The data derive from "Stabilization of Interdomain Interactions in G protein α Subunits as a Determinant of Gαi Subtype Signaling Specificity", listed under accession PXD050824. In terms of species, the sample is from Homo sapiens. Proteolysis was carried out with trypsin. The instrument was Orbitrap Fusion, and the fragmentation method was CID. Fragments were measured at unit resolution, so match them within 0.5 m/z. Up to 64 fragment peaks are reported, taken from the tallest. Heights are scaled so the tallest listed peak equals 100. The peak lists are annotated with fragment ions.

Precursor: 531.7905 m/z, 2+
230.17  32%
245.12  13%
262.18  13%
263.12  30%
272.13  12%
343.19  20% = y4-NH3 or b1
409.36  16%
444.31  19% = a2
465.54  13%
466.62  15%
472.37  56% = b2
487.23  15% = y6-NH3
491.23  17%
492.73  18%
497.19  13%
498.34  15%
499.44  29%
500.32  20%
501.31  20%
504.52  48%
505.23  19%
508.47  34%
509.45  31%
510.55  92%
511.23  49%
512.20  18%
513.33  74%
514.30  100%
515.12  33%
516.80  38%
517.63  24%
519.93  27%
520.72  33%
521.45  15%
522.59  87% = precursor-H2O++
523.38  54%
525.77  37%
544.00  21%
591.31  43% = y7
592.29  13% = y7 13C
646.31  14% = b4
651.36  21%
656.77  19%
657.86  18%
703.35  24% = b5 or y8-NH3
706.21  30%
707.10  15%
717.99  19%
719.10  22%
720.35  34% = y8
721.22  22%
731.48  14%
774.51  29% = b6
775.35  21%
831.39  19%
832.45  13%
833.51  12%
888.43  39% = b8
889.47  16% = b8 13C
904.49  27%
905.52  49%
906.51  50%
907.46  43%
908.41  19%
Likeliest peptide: [TMT6plex]-LESSGAGGR, very high
Modifications: a TMT 6/10/11-plex tag on the N-terminus; Formula: C40[13C]4H76N13[15N]O16; Precursor mass error: -0.4 ppm; Share of listed intensity explained: 22%; Cleavages seen: 5 of 8; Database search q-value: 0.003; Protein: Myeloid leukemia factor 2 (MLF2, Q15773); Observed mass: 1061.566 Da